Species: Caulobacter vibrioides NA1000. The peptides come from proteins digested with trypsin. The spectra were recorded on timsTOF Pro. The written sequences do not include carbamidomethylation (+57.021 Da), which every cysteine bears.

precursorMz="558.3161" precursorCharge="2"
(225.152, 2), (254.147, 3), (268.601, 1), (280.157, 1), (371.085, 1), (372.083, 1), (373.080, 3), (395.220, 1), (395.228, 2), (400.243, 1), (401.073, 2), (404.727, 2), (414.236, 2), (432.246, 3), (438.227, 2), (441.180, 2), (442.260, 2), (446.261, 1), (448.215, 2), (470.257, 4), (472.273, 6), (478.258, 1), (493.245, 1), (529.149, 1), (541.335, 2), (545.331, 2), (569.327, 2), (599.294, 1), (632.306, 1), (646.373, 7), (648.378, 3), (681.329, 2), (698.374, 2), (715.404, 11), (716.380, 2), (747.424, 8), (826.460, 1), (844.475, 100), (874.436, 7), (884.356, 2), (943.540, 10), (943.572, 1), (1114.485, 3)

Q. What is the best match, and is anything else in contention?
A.
  ATVPTTIGVEK (near certain)

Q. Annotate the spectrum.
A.
844.475: y8
943.540: y9
747.424: y7
646.373: y6
472.273: y9(2+)
470.257: b5
254.147: b3-H2O
432.246: y4
545.331: y5
569.327: internal PTTIGV
414.236: y4-H2O
826.460: y8-H2O

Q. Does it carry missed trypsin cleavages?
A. No missed sites.

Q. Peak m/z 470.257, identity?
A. The m/z 470.257 peak is b5, meaning the first 5 residues (ATVPT), charge 1+.